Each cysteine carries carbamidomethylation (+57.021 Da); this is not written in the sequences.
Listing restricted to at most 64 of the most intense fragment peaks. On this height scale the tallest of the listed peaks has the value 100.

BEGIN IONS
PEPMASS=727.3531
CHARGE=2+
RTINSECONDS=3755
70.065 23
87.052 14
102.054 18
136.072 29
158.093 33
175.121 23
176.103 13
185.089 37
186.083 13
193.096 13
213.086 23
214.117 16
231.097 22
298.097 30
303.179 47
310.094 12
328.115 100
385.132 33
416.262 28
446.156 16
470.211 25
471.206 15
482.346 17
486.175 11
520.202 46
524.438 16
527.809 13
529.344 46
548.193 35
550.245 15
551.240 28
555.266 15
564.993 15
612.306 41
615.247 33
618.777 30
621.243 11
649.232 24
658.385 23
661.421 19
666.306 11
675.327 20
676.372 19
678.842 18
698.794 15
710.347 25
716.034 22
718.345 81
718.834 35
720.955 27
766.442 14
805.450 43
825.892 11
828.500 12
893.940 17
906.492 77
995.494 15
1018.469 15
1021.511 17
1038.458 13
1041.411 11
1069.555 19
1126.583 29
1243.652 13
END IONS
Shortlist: {"DPDGYTFELIQR": "99%"}
Precursor mass error: +2.2 ppm
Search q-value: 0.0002
Protein match: Lactoylglutathione lyase (L484_018049, W9R364)
Location: 139-150
Peak assignments: y1 at 175.121, y2 at 303.179, y3 at 416.262, y4 at 529.344, y5 at 658.385, y6 at 805.450, y7 at 906.492, y8 at 1069.555, y9 at 1126.583, b2 at 213.086, b3 at 328.115, b4 at 385.132, b5 at 548.193, b6 at 649.232, b9 at 1038.458, y1-NH3 at 158.093, y10-H2O²⁺ at 612.306, a2 at 185.089, a5 at 520.202, precursor-H2O²⁺ at 718.345, precursor-NH3²⁺ at 718.834, immonium P at 70.065, immonium E at 102.054, immonium Y at 136.072

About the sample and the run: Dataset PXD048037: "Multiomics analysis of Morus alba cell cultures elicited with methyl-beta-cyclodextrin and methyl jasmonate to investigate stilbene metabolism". The sample was obtained from Morus alba. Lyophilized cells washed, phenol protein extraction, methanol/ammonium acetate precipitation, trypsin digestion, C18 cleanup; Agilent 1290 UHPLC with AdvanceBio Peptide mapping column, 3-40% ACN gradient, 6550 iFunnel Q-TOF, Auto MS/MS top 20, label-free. The sample: material: suspension culture cells; extract: total protein, phenol extraction, tryptic digest. The protein sample was treated with trypsin for digestion. Instrument used: 6550 iFunnel Q-TOF LC/MS. Fragmentation used: CID.